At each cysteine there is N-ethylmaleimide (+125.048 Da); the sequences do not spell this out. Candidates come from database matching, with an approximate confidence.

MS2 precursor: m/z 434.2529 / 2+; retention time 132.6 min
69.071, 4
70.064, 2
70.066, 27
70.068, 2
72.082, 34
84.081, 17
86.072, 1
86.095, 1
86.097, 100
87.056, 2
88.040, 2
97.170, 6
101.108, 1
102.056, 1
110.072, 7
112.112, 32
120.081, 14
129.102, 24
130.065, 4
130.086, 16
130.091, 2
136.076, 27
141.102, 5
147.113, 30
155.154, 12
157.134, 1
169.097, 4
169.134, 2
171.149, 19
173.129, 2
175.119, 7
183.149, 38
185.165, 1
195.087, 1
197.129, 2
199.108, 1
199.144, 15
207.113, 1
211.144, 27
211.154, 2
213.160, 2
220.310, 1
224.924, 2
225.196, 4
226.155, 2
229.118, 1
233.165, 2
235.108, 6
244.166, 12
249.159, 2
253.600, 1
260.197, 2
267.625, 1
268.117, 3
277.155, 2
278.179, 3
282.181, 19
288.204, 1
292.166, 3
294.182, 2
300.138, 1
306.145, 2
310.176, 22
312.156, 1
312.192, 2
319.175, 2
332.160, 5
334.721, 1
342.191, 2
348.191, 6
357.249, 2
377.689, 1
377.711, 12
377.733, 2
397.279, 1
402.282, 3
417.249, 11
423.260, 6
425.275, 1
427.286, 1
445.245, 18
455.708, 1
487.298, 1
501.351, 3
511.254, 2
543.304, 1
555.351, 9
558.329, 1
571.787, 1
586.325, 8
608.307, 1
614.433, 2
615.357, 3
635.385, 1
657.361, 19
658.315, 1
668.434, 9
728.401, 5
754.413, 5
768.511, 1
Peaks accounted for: 147.113 (y1+) | 310.176 (y2+) | 423.260 (y3+) | 586.325 (y4+) | 657.361 (y5+) | 728.401 (y6+) | 211.144 (b2+) | 282.181 (b3+) | 445.245 (b4+) | 558.329 (b5+) | 129.102 (y1-H2O+) | 130.086 (y1-NH3+) | 292.166 (y2-H2O+) | 112.112 (a1+) | 183.149 (a2+) | 417.249 (a4+) | 207.113 (int AY-CO) | 235.108 (int AY) | 249.159 (int YL-CO) | 277.155 (int YL) | 306.145 (int AAY) | 348.191 (int AYL) | 511.254 (int AYLY) | 84.081 (immonium K-NH3) | 86.097 (immonium L/I) | 101.108 (immonium K) | 136.076 (immonium Y)
Sequence: (+26)-IAAYLYK (85%); else none of these (15%)
Monoisotopic mass: 866.4902 Da | Matched intensity: 60% | Cleavages seen: 6 of 6 | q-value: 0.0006 | Species: Drosophila melanogaster | Neutral mass: 866.491 Da | Order not fixed by the main ion series: none

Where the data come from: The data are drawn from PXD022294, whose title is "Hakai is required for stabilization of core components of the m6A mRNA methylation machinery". Organism(s): Drosophila melanogaster. Conditions of this sample: strain: S2R+; material: cells; genotype: control knockdown (lacZ dsRNA). Proteolysis was carried out with trypsin. Fragment spectra were generated by HCD and measured on Q Exactive Plus.